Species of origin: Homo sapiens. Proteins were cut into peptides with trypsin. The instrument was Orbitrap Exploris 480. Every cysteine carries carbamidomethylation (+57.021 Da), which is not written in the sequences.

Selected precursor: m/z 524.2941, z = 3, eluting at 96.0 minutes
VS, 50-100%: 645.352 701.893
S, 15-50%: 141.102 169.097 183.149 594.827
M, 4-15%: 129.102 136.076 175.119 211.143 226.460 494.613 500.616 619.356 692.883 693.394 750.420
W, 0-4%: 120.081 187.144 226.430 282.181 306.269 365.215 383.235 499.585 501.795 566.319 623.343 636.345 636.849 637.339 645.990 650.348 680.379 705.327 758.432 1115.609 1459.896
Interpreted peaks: 175.12 is y1 +R, 619.36 is y5, 501.80 is y8++ +NIR, 566.32 is y9++ +E, 594.83 is y10++ +G, 645.35 is y11++ +T, 701.89 is y12++ +I, 750.42 is y13++ +P, 500.62 is y13+++, 169.10 is b2 +AP, 282.18 is b3 +I, 758.43 is y6-NH3, 636.35 is y11-H2O++, 692.88 is y12-H2O++, 365.22 is b4-H2O, 141.10 is a2, 183.15 is internal PI-CO, 211.14 is internal PI, 120.08 is immonium F, 636.85 is y11-H2O++ M+1
Potential peptides: {"APITGENIRPFISR": 0.99}
PTMs: none
Calculated monoisotopic mass: 1569.8627 Da
Explained intensity: 84%
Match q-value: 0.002
Source protein: Collagen alpha-1(IV) chain (COL4A1, P02462)
Location: 1534-1547
Species: Homo sapiens
Peptide ends: one end was not made by the enzyme